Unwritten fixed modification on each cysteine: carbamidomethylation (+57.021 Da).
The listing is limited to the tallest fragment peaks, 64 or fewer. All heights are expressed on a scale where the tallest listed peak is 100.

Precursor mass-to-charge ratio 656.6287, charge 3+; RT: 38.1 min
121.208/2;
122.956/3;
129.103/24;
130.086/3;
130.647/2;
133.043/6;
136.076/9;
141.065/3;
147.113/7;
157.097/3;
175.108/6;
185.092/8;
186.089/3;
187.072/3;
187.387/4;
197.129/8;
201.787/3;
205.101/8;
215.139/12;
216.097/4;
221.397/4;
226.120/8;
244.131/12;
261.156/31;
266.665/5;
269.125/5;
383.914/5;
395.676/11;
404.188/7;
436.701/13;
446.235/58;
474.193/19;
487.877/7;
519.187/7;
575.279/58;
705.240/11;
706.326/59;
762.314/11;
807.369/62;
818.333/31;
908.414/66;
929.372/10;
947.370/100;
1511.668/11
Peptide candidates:
- ADCKDDIEITTMEGQNK - 99%
PTMs: only the fixed ones
Molecular formula: C78H130N22O33S2
Theoretical neutral mass: 1966.8612 Da
Precursor mass error: +1.6 ppm
Explained intensity: 82%
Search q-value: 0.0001
Species: Plasmodium falciparum
Precursor neutral mass: 1966.864 Da
Assignments: 947.370 -> b8, 908.414 -> y8, 807.369 -> y7, 706.326 -> y6, 446.235 -> y4, 575.279 -> y5, 818.333 -> b7, 261.156 -> y2, 129.103 -> y1-H2O, 474.193 -> b8 2+, 244.131 -> y2-NH3, 215.139 -> int IT, 395.676 -> y7-NH3 2+, 929.372 -> b8-H2O, 197.129 -> int IT-H2O, 404.188 -> y7 2+, 147.113 -> y1, 519.187 -> int DCKD, 133.043 -> imm C(cam), 187.072 -> b2, 130.086 -> y1-NH3, 186.089 -> int GQ

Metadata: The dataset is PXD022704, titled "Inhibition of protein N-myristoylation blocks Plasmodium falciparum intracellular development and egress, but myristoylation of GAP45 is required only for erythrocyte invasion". Sample species: Plasmodium falciparum 3D7. Sample details: strain: 3D7; material: schizont-stage parasites (saponin-lysed infected erythrocytes); treatment: vehicle (DMSO); time: 11 hours labelling, 34 to 45 hours post-invasion; medium: RPMI 1640 with Albumax II; extract: YnMyr-labelled proteins, neutravidin enriched. Enzyme: trypsin. The measurements were made on Q Exactive.